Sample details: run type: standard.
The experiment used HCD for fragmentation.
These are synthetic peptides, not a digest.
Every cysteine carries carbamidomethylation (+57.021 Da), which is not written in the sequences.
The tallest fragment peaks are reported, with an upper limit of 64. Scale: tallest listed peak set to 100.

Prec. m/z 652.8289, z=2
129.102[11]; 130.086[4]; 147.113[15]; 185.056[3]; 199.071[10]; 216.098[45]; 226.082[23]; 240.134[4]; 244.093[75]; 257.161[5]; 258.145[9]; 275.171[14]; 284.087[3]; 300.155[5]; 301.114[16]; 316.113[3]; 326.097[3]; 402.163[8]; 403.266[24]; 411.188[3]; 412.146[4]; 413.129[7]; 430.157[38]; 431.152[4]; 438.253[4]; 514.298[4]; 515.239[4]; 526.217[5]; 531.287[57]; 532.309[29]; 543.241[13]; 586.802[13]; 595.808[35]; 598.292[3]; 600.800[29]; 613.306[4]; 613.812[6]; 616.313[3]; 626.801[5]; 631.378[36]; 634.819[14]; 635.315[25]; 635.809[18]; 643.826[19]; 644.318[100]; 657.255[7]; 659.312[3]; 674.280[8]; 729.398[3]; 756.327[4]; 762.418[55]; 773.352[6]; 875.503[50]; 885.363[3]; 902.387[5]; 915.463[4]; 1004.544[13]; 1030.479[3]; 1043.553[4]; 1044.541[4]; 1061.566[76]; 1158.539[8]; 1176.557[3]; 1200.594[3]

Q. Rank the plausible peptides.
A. {"NEGELMVEKQK": "99%"}

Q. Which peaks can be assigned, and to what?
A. {"129.102": "y_1-H2O", "130.086": "y_1-NH3", "147.113": "y_1", "216.098": "a_2", "226.082": "b_2-H2O", "244.093": "b_2", "257.161": "y_2-H2O", "258.145": "y_2-NH3", "275.171": "y_2", "284.087": "b_3-NH3", "300.155": "internal GEL", "301.114": "b_3", "316.113": "internal EGE", "402.163": "a_4", "403.266": "y_3", "412.146": "b_4-H2O", "413.129": "b_4-NH3", "430.157": "b_4", "438.253": "y_7++", "514.298": "y_4-H2O", "526.217": "b_5-NH3", "531.287": "y_9++", "532.309": "y_4", "543.241": "b_5", "586.802": "y_10-H2O++", "595.808": "y_10++", "631.378": "y_5", "643.826": "p-H2O++", "644.318": "p-NH3++", "657.255": "b_6-NH3", "674.280": "b_6", "756.327": "b_7-NH3", "762.418": "y_6", "773.352": "b_7", "875.503": "y_7", "885.363": "b_8-NH3", "902.387": "b_8", "1004.544": "y_8", "1030.479": "b_9", "1043.553": "y_9-H2O", "1044.541": "y_9-NH3", "1061.566": "y_9", "1158.539": "b_10"}